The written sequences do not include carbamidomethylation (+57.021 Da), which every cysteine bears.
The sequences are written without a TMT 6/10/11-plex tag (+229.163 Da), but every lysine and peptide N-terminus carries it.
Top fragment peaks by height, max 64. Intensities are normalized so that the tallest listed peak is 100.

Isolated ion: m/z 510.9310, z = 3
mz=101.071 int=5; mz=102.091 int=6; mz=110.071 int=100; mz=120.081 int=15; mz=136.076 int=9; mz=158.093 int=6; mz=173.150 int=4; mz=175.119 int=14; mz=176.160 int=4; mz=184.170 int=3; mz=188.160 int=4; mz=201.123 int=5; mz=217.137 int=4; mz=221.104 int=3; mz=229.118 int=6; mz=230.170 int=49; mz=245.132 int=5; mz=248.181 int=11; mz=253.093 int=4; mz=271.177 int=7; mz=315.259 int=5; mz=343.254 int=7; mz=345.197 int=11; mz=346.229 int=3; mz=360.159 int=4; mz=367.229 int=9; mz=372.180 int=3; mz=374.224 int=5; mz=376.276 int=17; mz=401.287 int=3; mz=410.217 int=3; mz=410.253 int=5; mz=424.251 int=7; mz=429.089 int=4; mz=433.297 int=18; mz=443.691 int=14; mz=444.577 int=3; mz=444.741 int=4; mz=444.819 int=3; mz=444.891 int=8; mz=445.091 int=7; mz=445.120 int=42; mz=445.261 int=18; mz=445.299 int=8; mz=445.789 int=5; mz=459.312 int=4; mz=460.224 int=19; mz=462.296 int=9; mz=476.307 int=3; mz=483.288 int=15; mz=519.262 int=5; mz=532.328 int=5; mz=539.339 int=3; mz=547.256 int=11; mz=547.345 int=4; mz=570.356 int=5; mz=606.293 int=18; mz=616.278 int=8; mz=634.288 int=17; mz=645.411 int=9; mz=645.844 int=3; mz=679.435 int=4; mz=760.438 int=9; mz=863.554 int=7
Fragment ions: {"imm H": 110.071, "y1-NH3+": 158.093, "y1+": 175.119, "whole tag": 230.170, "y2-NH3+": 271.177, "b1+": 345.197, "int DLM": 360.159, "y3+": 401.287, "b6++": 443.691, "b2+": 460.224, "a3+": 519.262, "y4+": 532.328, "b3+": 547.256, "a4+": 606.293, "b4-H2O+": 616.278, "b4+": 634.288, "y5+": 645.411, "y6+": 760.438}
Suggested sequence: DDSSHDLMLLR - very high, 99%
Modified residues: only the fixed ones
Molecular formula: C61[13C]4H108N17[15N]O22S
Monoisotopic mass: 1529.7711 Da
Matched intensity: 49%
Bonds covered: 9 of 10
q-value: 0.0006
Specificity: one end was not made by the enzyme

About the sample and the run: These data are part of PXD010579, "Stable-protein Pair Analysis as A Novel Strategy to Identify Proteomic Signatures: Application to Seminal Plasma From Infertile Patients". Sample source (organism): Homo sapiens. Cell-free seminal plasma; reduction with TCEP, alkylation with IAA, acetone precipitation, trypsin digestion; TMT 10-plex labelling, C18 clean-up; nano-LC C18 320 min gradient on LTQ-Orbitrap Velos, positive mode, top-50 HCD MS2. Sample conditions: material: seminal plasma. Protein cleavage by trypsin. Data were collected with HCD fragmentation on LTQ Orbitrap Velos.